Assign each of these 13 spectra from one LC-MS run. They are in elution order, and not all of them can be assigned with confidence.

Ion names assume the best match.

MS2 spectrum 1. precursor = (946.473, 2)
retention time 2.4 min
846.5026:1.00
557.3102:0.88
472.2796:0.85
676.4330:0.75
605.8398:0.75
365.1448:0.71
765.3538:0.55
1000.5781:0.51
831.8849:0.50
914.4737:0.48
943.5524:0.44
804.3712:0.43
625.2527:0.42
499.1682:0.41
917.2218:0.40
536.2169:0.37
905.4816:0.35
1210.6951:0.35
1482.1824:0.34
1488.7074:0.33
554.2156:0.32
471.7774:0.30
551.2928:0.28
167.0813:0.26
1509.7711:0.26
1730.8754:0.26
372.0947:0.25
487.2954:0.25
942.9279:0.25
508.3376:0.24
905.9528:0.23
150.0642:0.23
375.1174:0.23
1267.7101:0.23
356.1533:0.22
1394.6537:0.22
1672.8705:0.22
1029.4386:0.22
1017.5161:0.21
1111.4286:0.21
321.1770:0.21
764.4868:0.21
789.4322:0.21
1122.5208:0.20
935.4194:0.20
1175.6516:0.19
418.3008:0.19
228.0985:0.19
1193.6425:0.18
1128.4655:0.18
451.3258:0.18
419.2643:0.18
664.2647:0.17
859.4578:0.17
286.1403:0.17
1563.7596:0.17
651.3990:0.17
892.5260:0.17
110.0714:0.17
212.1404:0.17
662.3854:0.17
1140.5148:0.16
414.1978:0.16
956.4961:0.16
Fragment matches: {"y1+ +K(+304.21)": 451.3258, "y3+ +EA": 651.3990, "y4+ +I": 764.4868, "b1+ +(+304.21)-N": 419.2643, "b4+ +C(+57.02)GE": 765.3538, "b7+ +M(+15.99)SE": 1128.4655, "b6-CH4SO+": 935.4194, "b7-NH3+": 1111.4286, "a2+": 551.2928, "p-CH4SO++": 914.4737}
Matches:
#1 (+304.21)-NC(+57.02)GEM(+15.99)SEIEAK(+304.21) (strong)

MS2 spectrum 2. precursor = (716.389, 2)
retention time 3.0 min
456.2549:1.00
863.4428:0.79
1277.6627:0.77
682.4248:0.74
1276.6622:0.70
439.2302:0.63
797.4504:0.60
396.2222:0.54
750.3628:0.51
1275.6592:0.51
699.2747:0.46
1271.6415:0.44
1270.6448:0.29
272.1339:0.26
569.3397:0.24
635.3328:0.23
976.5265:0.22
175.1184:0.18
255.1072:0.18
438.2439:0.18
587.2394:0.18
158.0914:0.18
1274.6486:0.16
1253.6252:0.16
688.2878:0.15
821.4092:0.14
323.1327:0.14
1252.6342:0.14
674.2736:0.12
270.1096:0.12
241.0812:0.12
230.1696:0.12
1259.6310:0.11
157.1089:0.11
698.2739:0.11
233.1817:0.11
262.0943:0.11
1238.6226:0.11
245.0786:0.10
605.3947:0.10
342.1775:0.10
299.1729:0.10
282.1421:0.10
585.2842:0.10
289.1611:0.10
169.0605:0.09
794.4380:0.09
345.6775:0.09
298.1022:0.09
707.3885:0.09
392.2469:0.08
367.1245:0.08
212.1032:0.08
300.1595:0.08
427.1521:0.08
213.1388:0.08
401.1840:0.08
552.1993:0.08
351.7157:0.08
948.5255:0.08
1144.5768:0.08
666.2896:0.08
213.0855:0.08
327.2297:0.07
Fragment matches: {"y1+ +R": 175.1184, "y4+ +PPS": 456.2549, "y5+ +I": 569.3397, "y6+ +I": 682.4248, "y7+ +D": 797.4504, "b1+ +(+304.21)-S": 392.2469, "b3+ +QD": 635.3328, "b4+ +D": 750.3628, "b5+ +I": 863.4428, "b6+ +I": 976.5265, "y1-H2O+": 157.1089, "y1-NH3+": 158.0914, "y3-NH3+": 342.1775, "y4-H2O+": 438.2439, "y4-NH3+": 439.2302, "a6+": 948.5255, "p-H2O++": 707.3885, "int(PPS)": 282.1421}
Matches:
#1 (+304.21)-SQDDIIPPSR (very strong)

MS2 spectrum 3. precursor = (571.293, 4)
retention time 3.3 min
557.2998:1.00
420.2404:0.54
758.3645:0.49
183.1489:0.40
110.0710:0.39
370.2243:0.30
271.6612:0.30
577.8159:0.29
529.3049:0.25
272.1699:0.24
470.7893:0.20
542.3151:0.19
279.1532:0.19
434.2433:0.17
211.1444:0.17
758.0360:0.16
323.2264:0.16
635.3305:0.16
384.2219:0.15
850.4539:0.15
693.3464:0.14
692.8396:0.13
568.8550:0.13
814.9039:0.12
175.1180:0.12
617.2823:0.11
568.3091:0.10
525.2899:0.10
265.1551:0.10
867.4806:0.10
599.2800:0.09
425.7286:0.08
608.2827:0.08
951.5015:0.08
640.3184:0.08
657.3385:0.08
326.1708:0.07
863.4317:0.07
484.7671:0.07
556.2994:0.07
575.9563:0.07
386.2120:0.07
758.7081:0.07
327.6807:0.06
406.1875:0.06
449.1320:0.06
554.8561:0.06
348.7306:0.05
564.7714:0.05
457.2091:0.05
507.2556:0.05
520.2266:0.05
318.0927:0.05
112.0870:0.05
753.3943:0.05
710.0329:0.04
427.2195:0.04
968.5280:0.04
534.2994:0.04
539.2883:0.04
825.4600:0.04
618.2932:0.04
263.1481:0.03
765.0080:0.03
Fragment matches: {"y1+ +R": 175.1180, "y2+ +P": 272.1699, "y4+ +NR": 542.3151, "y4++": 271.6612, "y5+ +D": 657.3385, "y7+ +PI": 867.4806, "y7++": 434.2433, "y8+ +T": 968.5280, "y8++": 484.7671, "y9++ +V": 534.2994, "y10++ +S": 577.8159, "y11++ +D": 635.3305, "y12++ +D": 692.8396, "y13++ +M": 758.3645, "y14++ +L": 814.9039, "y15++ +P": 863.4317, "y15+++": 575.9563, "b1+ +(+304.21)-D": 420.2404, "b2+ +H": 557.2998, "b2++": 279.1532, "b3++ +P": 327.6807, "b4++ +L": 384.2219, "b6++ +MD": 507.2556, "b7++ +D": 564.7714, "b8++ +S": 608.2827, "y4-NH3+": 525.2899, "y4-NH3++": 263.1481, "y5-NH3+": 640.3184, "y6-NH3+": 753.3943, "y7-NH3+": 850.4539, "y7-NH3++": 425.7286, "y8-NH3+": 951.5015, "b2-H2O+": 539.2883, "b8-H2O++": 599.2800, "a2+": 529.3049, "int(PL-CO)": 183.1489, "int(PL)": 211.1444, "int(DDS)": 318.0927, "int(PID)": 326.1708, "int(TPID)": 427.2195, "int(MDDS)": 449.1320, "int(PLMD)": 457.2091, "imm(H)": 110.0710, "imm(R-NH3)": 112.0870, "y12++ isotope": 693.3464}
Matches:
#1 (+304.21)-DHPLMDDSVTPIDNRPR (very strong)

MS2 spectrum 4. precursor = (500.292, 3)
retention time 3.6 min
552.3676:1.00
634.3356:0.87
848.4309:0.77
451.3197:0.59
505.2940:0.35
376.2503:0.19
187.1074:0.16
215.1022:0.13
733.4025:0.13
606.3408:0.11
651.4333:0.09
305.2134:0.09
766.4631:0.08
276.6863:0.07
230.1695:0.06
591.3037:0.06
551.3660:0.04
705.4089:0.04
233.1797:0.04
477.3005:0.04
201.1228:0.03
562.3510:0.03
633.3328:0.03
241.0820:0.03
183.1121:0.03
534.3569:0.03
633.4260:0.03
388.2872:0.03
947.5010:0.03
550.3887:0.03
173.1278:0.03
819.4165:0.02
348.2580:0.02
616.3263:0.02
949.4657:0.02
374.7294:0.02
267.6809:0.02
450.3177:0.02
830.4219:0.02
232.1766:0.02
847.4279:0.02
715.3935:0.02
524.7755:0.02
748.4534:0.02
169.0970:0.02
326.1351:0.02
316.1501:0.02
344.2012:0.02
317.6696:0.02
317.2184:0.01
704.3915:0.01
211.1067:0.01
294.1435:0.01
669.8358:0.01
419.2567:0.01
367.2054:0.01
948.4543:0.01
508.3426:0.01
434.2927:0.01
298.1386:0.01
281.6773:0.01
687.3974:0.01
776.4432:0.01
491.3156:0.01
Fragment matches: {"y1+ +K(+304.21)": 451.3197, "y2+ +T": 552.3676, "y2++": 276.6863, "y3+ +V": 651.4333, "y4+ +D": 766.4631, "b1+ +(+304.21)-A": 376.2503, "b2+ +E": 505.2940, "b3+ +E": 634.3356, "b4+ +V": 733.4025, "b5+ +D": 848.4309, "b6+ +V": 947.5010, "y1-NH3+": 434.2927, "y2-H2O+": 534.3569, "y2-H2O++": 267.6809, "y3-H2O+": 633.4260, "y3-H2O++": 317.2184, "y4-H2O+": 748.4534, "y4-H2O++": 374.7294, "b3-H2O+": 616.3263, "b4-H2O+": 715.3935, "b5-H2O+": 830.4219, "a1+": 348.2580, "a2+": 477.3005, "a3+": 606.3408, "a4+": 705.4089, "int(VT-CO)": 173.1278, "int(VT-H2O)": 183.1121, "int(VD-CO)": 187.1074, "int(VT)": 201.1228, "int(VD)": 215.1022, "int(DVT-H2O)": 298.1386, "int(DVT)": 316.1501, "whole tag": 305.2134}
Matches:
#1 (+304.21)-AEEVDVTK(+304.21) (very strong)

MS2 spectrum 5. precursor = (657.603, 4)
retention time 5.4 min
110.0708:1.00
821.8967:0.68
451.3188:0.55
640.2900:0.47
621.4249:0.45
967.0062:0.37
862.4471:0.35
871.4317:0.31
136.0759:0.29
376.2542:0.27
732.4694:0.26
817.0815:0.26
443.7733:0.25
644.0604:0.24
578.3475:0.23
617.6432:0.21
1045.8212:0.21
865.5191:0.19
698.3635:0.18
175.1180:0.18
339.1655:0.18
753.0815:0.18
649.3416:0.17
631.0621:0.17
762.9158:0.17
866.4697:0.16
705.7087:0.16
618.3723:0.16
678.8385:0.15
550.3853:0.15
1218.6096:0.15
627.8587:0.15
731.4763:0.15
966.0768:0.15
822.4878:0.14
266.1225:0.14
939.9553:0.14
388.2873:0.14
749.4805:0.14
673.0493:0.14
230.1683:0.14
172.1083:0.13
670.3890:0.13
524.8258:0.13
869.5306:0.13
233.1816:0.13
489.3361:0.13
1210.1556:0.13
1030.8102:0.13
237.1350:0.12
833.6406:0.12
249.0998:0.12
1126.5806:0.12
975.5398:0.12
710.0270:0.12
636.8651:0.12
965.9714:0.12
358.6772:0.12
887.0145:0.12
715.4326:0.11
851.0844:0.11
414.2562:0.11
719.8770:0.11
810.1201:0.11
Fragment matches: {"y1+ +K(+304.21)": 451.3188, "y2+ +V": 550.3853, "y3+ +A": 621.4249, "y4+ +Q": 749.4805, "y5++ +H": 443.7733, "y9++": 636.8651, "y17++": 1126.5806, "b1+ +(+304.21)-A": 376.2542, "b2+ +L": 489.3361, "b3+ +E": 618.3723, "b5+ +ED": 862.4471, "b6+ +I": 975.5398, "b8+ +EN": 1218.6096, "b12++": 821.8967, "b13++ +V": 871.4317, "b14++ +H": 939.9553, "y4-H2O+": 731.4763, "y4-NH3+": 732.4694, "y5-NH3+": 869.5306, "y9-H2O++": 627.8587, "int(VH)": 237.1350, "int(HQ)": 266.1225, "imm(H)": 110.0708}
Matches:
#1 (+304.21)-ALEEDIENHATDVHQAVK(+304.21) (very strong)

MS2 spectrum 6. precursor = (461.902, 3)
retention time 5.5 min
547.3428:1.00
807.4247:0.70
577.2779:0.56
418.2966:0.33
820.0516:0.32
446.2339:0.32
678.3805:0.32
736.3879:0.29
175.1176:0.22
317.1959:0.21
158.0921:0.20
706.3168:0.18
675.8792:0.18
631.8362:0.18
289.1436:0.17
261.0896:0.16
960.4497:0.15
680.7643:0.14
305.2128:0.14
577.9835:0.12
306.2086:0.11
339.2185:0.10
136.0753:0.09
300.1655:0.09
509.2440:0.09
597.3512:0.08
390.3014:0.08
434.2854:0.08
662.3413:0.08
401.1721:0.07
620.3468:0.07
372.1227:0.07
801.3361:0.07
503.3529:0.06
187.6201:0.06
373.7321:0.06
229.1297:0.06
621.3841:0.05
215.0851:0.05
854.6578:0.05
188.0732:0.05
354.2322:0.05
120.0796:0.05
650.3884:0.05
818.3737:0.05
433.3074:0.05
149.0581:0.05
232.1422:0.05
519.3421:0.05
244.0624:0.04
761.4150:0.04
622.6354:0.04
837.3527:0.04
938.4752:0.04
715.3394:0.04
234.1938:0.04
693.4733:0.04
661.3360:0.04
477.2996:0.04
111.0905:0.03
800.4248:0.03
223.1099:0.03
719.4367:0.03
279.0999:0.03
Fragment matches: {"y1+ +R": 175.1176, "y3+ +AA": 317.1959, "y4+ +E": 446.2339, "y5+ +M": 577.2779, "y5++": 289.1436, "y6+ +E": 706.3168, "y7+ +M": 837.3527, "b1+ +(+304.21)-L": 418.2966, "b2+ +E": 547.3428, "b3+ +M": 678.3805, "b4+ +E": 807.4247, "b5+ +M": 938.4752, "y1-NH3+": 158.0921, "y2-NH3+": 229.1297, "y3-NH3+": 300.1655, "a1+": 390.3014, "a2+": 519.3421, "a3+": 650.3884, "int(EM)": 261.0896, "whole tag": 305.2128}
Matches:
#1 (+304.21)-LEMEMEAAR (very strong)

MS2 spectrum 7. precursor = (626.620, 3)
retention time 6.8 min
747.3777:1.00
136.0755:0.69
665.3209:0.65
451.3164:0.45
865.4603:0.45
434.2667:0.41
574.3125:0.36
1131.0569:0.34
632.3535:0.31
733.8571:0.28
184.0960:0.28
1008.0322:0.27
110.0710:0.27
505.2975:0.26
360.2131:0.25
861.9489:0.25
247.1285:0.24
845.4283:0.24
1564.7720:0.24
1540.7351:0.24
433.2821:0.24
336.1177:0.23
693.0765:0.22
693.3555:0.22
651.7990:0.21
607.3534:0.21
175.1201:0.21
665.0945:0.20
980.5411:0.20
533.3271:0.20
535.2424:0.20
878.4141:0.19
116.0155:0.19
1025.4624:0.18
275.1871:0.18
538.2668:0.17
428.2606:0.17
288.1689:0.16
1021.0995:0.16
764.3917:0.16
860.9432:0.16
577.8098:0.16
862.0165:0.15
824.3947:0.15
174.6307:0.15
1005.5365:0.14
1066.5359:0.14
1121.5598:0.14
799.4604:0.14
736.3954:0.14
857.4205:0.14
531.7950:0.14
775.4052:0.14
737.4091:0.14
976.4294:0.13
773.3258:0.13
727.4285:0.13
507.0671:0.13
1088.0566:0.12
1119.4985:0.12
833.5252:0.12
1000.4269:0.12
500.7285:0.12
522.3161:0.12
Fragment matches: {"y1+ +R": 175.1201, "y4+ +PGV": 428.2606, "y5++ +F": 288.1689, "y6+ +G": 632.3535, "y7+ +D": 747.3777, "y8+ +M": 878.4141, "b2+ +(+304.21)-EA": 505.2975, "b3+ +C(+57.02)": 665.3209, "b6+ +YGD": 1000.4269, "y9-NH3+": 976.4294, "int(YGD)": 336.1177, "imm(Y)": 136.0755}
Matches:
#1 (+304.21)-EAC(+57.02)YGDMDGFPGVR (very strong)

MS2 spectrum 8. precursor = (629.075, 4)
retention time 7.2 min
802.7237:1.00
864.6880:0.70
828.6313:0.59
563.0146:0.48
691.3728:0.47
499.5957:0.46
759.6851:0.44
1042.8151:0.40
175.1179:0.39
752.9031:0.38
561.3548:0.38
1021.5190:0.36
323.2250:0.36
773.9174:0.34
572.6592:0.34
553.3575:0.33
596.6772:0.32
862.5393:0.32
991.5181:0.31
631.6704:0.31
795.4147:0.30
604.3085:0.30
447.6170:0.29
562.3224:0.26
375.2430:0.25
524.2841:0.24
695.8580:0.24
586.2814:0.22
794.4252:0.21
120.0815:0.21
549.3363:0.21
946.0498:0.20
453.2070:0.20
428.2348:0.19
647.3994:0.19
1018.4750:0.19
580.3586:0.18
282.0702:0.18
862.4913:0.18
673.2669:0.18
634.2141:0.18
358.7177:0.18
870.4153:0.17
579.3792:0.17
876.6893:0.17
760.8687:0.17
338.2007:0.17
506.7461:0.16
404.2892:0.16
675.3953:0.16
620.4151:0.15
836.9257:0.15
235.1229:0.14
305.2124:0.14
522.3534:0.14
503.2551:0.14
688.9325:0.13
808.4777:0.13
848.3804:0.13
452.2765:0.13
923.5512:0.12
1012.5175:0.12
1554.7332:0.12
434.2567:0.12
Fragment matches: {"y1+ +R": 175.1179, "y5+": 604.3085, "y7+ +ED": 848.3804, "y16++": 870.4153, "b1+ +(+304.21)-E": 434.2567, "b2+ +Q": 562.3224, "b3+ +I": 675.3953, "a3+": 647.3994, "whole tag": 305.2124}
Matches:
#1 (+304.21)-EQIVVDLSHPGVSEDDQVSR (strong)

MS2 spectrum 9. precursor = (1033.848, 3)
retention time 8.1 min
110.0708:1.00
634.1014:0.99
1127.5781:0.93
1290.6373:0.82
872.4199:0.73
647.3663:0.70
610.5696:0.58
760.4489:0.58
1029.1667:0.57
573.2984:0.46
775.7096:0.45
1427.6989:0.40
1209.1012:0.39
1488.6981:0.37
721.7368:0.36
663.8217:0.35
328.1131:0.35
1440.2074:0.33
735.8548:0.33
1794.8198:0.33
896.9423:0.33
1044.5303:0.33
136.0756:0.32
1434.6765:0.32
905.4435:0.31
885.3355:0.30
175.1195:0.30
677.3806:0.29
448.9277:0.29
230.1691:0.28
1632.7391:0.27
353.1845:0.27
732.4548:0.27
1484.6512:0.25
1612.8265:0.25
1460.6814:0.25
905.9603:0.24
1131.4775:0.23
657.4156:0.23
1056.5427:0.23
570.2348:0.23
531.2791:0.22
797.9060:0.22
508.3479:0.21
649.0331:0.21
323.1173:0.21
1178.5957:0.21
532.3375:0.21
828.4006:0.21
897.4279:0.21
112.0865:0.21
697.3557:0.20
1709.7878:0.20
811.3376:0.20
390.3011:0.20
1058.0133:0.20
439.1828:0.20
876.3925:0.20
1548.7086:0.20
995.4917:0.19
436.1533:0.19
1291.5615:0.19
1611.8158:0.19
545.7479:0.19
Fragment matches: {"y1+ +R": 175.1195, "y5+": 573.2984, "y8+ +GNQ": 872.4199, "y10+ +AL": 1056.5427, "y11+ +A": 1127.5781, "y12+ +Y": 1290.6373, "y13+ +H": 1427.6989, "y15+ +AL": 1611.8158, "b3+ +(+304.21)-AGV": 532.3375, "b4+ +D": 647.3663, "b5+ +L": 760.4489, "b12+": 1488.6981, "b15++ +ALH": 905.4435, "b18++ +YAA": 1058.0133, "y15-NH3++": 797.9060, "b15-NH3++": 896.9423, "a5+": 732.4548, "int(PDD)": 328.1131, "imm(H)": 110.0708, "imm(R-NH3)": 112.0865, "imm(Y)": 136.0756, "y15+ isotope": 1612.8265}
Matches:
#1 (+304.21)-AGVDLPDDEGNTALHYAALGNQPEATR (strong)

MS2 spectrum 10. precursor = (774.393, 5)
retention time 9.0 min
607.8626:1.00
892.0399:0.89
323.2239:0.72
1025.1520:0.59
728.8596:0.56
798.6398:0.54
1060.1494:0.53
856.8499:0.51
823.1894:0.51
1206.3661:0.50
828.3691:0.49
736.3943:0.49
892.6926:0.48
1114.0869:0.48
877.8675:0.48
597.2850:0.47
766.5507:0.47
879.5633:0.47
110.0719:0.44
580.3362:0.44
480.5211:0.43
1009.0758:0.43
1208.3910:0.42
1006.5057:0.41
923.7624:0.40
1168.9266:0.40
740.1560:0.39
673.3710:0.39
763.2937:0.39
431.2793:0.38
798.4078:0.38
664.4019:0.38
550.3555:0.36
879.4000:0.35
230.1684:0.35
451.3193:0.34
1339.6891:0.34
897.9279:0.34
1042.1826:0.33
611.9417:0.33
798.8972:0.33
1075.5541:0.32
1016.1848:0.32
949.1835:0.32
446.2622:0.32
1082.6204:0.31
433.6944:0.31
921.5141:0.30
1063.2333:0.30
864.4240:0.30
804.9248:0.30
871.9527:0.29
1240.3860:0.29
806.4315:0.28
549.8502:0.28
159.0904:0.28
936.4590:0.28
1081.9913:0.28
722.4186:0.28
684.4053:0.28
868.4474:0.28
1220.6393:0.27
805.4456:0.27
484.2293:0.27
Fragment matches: {"y1+ +K(+304.21)": 451.3193, "y4++ +ESK(+304.21)": 550.3555, "y5++ +D": 607.8626, "y6++ +I": 664.4019, "y12++": 1009.0758, "b7+": 936.4590}
Matches:
#1 (+304.21)-GAESAESADAAIMNNDPNFTETIDESK(+304.21)K(+304.21) (weak)

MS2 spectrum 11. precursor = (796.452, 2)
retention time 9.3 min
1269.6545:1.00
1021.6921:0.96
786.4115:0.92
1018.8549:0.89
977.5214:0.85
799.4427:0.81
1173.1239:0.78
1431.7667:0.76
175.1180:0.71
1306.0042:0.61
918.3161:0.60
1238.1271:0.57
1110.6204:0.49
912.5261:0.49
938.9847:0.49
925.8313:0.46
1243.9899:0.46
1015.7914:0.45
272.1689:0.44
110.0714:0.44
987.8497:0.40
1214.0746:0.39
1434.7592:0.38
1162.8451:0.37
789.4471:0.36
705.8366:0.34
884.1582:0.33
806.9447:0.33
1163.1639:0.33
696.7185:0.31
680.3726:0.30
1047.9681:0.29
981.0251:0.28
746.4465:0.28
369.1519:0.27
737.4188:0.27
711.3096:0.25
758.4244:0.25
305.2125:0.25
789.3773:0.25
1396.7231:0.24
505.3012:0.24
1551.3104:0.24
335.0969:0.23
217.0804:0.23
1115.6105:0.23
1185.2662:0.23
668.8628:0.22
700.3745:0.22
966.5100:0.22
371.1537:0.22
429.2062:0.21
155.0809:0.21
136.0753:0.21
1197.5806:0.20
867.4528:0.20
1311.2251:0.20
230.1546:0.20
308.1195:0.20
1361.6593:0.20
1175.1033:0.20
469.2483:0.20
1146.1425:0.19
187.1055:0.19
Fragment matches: {"y1+ +R": 175.1180, "y2+ +P": 272.1689, "y6+": 700.3745, "y7+ +V": 799.4427, "y8+ +I": 912.5261, "b3+ +(+304.21)-PMF": 680.3726, "whole tag": 305.2125}
Matches:
#1 (+304.21)-PMFIVNTNVPR (strong)

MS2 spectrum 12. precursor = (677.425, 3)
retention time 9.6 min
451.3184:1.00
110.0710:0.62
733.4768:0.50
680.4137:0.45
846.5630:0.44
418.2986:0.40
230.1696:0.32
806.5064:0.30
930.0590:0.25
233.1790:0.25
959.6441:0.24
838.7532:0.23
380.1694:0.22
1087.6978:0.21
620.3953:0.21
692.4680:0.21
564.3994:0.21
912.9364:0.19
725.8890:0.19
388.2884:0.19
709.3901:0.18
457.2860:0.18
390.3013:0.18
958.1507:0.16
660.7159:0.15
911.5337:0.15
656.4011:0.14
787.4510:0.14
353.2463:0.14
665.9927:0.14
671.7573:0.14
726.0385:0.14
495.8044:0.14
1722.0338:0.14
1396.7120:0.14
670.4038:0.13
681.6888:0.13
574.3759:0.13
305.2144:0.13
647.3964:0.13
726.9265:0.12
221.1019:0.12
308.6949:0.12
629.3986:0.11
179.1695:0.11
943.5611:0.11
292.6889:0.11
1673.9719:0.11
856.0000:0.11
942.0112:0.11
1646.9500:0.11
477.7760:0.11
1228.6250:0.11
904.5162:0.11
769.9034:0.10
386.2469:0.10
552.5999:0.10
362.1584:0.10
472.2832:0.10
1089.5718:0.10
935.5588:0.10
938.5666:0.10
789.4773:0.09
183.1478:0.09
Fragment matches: {"y1+ +K(+304.21)": 451.3184, "y2+ +I": 564.3994, "y3+ +Q": 692.4680, "y4+ +N": 806.5064, "y5+ +H": 943.5611, "y5++": 472.2832, "b1+ +(+304.21)-L": 418.2986, "b3+ +TT": 620.3953, "b4+ +L": 733.4768, "b5+ +L": 846.5630, "b6+ +L": 959.6441, "b7+ +Q": 1087.6978, "y4-NH3+": 789.4773, "a1+": 390.3013, "p-NH3+++": 671.7573, "int(QHN)": 380.1694, "imm(H)": 110.0710, "whole tag": 305.2144}
Matches:
#1 (+304.21)-LTTLLLQHNQIK(+304.21) (very strong)

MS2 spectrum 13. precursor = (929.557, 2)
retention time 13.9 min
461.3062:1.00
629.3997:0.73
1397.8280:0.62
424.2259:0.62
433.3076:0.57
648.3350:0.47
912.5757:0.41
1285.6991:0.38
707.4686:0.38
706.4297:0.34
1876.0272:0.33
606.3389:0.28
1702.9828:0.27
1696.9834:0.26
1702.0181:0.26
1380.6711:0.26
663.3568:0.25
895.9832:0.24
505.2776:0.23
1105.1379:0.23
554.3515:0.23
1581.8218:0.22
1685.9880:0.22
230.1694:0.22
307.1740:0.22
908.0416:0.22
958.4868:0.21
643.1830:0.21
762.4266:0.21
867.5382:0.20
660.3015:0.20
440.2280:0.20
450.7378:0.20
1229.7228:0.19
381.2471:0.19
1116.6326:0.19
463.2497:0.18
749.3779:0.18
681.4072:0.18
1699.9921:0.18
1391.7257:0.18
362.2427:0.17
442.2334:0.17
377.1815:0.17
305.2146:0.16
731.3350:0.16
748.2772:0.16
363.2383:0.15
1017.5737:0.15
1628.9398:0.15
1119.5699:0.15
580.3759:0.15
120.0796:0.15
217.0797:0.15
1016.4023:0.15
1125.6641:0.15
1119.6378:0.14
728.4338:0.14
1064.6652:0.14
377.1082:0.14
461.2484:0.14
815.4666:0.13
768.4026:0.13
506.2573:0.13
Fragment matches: {"y10+": 1017.5737, "y11+ +V": 1116.6326, "y12+ +L": 1229.7228, "y14+ +PA": 1397.8280, "b1+ +(+304.21)-G": 362.2427, "b2+ +V": 461.3062, "b4+ +PA": 629.3997, "b7+ +LVA": 912.5757, "a2+": 433.3076, "whole tag": 305.2146}
Matches:
#1 (+304.21)-GVPALVALVASSQSVR (strong)

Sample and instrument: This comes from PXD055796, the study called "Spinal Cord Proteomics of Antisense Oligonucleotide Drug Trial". The sample comes from Homo sapiens. Sample details: run type: fraction series; material: spinal cord tissue; extract: high-pH reversed-phase peptide fraction; fraction: 49. Digest: trypsin. Acquired on Orbitrap Astral with HCD.